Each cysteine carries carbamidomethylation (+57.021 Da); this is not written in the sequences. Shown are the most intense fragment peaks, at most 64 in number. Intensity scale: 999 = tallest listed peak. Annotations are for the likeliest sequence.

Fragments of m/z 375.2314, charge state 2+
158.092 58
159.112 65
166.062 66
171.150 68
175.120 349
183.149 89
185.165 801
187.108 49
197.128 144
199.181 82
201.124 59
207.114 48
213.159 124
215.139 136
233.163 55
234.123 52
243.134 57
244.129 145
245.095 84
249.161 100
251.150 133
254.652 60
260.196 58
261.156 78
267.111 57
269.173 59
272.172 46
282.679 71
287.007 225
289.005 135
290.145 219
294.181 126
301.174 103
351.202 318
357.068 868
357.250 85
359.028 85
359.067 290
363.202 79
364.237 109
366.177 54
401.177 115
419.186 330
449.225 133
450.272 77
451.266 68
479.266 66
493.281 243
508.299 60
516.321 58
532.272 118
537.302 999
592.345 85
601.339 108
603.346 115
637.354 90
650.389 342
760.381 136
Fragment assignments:
294.181	y2
351.202	y3
450.272	y4
537.302	y5
650.389	y6
213.159	b2
603.346	b6
185.165	a2
244.129	SVG internal
Top candidate: VISVGFK (0.99)
Modified residues: none; Formula: C36H60N8O9; Share of listed intensity explained: 34%; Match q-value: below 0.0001; Protein: Glutamine--fructose-6-phosphate aminotransferase [isomerizing] (glmS, O66648); Position in protein: 527-533; Stretches of unproven order: none
Looks chimeric with: LLHEVIEDR [z=3] - y1 175.120, y2 290.145, b3 364.237, y3 419.186, y4 532.272, b5 592.345, y6 760.381

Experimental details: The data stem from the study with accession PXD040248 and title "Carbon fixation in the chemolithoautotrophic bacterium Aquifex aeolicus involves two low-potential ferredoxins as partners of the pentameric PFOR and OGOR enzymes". The sample analysed here came from Aquifex aeolicus. Conditions of this sample: strain: VF5; material: cells; medium: SME mineral medium with thiosulfate under H2/CO2; time: late exponential phase; extract: total protein extract (5% SDS), S-Trap digestion. Digestion enzyme: trypsin. Mass spectrometer: Q Exactive. Fragmentation method: HCD.